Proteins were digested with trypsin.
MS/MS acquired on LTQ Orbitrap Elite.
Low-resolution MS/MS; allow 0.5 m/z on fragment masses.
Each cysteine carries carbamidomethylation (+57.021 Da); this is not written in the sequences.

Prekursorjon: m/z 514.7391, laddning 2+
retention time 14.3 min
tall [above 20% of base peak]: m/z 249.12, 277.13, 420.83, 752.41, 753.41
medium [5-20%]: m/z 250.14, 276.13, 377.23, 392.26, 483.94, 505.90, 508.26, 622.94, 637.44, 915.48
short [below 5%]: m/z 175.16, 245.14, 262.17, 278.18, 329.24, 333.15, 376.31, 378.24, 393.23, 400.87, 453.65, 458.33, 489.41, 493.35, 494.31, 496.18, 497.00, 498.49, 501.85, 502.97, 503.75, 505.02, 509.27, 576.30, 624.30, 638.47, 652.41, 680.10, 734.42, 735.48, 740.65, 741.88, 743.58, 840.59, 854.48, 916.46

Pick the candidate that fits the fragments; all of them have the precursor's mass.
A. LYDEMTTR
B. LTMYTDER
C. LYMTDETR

A - LYDEMTTR.

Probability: 99%
Identified fragments:
276.13  y2
377.23  y3
508.26  y4
637.44  y5
752.41  y6
915.48  y7
458.33  y7^2
277.13  b2
392.26  b3
652.41  b5
734.42  y6-H2O
249.12  a2
505.90  precursor-H2O^2
378.24  y3 iso1
393.23  b3 iso1
509.27  y4 iso1
638.47  y5 iso1
916.46  y7 iso1